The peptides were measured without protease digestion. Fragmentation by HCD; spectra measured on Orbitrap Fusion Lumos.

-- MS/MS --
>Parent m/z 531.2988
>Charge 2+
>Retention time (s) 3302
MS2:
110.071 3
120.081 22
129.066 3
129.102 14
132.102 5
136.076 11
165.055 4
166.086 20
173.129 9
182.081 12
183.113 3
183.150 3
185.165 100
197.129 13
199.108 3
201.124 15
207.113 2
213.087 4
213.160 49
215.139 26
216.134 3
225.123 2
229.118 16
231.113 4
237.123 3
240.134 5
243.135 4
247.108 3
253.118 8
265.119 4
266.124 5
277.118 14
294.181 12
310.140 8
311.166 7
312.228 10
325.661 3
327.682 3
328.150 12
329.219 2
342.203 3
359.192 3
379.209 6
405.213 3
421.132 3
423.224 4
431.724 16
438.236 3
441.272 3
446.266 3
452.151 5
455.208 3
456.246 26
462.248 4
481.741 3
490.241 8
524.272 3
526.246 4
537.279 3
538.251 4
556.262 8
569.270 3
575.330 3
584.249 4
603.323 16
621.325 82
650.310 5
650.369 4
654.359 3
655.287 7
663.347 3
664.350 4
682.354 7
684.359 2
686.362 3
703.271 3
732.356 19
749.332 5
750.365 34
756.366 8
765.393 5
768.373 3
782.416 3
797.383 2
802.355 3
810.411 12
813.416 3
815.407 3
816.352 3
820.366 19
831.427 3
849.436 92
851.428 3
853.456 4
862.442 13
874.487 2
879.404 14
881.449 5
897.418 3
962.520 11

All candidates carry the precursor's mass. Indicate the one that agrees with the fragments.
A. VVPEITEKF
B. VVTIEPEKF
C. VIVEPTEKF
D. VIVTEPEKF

The answer is C. Matching the b and y ions to the spectrum gives 5 for A, 4 for B, 12 for C and 8 for D.

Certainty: 0.99
Labelled peaks: 120.081 Imm-F; 166.086 y1; 185.165 a2; 199.108 int. PT; 201.124 int. VE-CO; 213.160 b2; 229.118 int. VE; 294.181 y2; 310.140 int. EPT-H2O; 311.166 y5(2+); 312.228 b3; 328.150 int. EPT; 342.203 int. IVE; 359.192 int. TEK; 405.213 y3-H2O; 423.224 y3; 441.272 b4; 456.246 int. PTEK; 524.272 y4; 621.325 y5; 732.356 y6-H2O; 750.365 y6; 831.427 y7-H2O; 849.436 y7; 962.520 y8
Likely interfering peptide: EIAGHIM[Oxidation]EF, charge 2, m/z 531.75; its peaks: 243.135 b2; 749.332 y6; 768.373 b7; 820.366 y7; 897.418 b8